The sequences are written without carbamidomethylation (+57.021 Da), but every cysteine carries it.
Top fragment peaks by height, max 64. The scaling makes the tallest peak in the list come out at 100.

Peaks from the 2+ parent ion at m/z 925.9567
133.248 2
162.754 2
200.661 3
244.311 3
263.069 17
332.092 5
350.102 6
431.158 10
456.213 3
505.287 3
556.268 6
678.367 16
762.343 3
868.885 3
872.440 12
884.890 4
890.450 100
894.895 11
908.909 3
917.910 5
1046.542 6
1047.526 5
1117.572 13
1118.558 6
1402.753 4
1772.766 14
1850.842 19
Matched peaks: b2+ = 263.07; b3-H2O+ = 332.09; b3+ = 350.10; b4-H2O+ = 431.16; b5-CH4SO+ = 456.21; y6+ = 678.37; y8-H2O+ = 872.44; y8+ = 890.45; y10+ = 1046.54; y11+ = 1117.57; y14+ = 1402.75
Suggested sequence: M[Oxidation]DSVATLAGVPN[Deamidated]TELTSK
Reliability: 90%
Modified residues: oxidation on M1 and deamidation on N12
Formula: C77H131N19O31S
Theoretical neutral mass: 1849.8979 Da
Precursor error: +0.5 ppm
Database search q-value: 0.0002
Species: Trichoplusia ni

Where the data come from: The study covers Spodoptera frugiperda and Trichoplusia ni. Proteins were proteolysed with trypsin. Note that fragments of known charge are reported as if singly charged.